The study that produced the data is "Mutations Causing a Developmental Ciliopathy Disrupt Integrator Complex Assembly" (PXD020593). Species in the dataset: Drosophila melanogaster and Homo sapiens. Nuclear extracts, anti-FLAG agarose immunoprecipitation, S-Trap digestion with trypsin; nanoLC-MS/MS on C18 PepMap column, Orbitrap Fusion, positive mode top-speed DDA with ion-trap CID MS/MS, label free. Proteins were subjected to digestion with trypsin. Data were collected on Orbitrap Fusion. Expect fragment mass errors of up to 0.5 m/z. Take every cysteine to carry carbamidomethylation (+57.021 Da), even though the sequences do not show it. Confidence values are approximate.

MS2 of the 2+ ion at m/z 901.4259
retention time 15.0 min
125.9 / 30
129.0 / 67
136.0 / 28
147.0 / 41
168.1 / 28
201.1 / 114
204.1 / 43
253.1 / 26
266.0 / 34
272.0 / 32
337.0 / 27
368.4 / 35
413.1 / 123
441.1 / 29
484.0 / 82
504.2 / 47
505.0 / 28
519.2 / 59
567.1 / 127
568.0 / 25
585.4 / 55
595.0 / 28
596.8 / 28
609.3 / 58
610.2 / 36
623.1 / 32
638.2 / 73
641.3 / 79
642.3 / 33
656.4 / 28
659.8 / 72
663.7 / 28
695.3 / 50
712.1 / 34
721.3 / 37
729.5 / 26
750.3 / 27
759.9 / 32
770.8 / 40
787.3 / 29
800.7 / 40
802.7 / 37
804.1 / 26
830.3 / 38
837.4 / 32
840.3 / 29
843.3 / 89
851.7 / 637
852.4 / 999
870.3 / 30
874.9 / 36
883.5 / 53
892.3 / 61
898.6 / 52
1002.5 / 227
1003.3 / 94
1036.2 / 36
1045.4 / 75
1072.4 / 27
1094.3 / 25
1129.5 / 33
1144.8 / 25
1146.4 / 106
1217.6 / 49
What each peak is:
567.1,b6-18
413.1,b4
1146.4,y10
843.3,y7
484.0,b5
641.3,y5
1045.4,y9
638.2,b7-18
659.8,y12^2
129.0,y1-18
892.3,precursor-18^2
609.3,y11^2
1217.6,y11
504.2,y4
147.0,y1
830.3,a9
266.0,b3-18
642.3,y5+i
1129.5,y10-17
840.3,b9-18
656.4,b7
1072.4,b11-18
568.0,b6-18+i
Match: (-17.03)-QTAEATATTTMAHTQQK, almost certain
Chemical formula: C73H120N22O29S | Backbone bonds with an ion: 9 of 16 | Protein: Polycomb group protein Psc (Psc, P35820) | Protein positions: 18-34 | Species: Drosophila melanogaster | Observed mass: 1800.837 Da | Order not shown by the fragments: Q1-E4, M11-A12, T14-Q16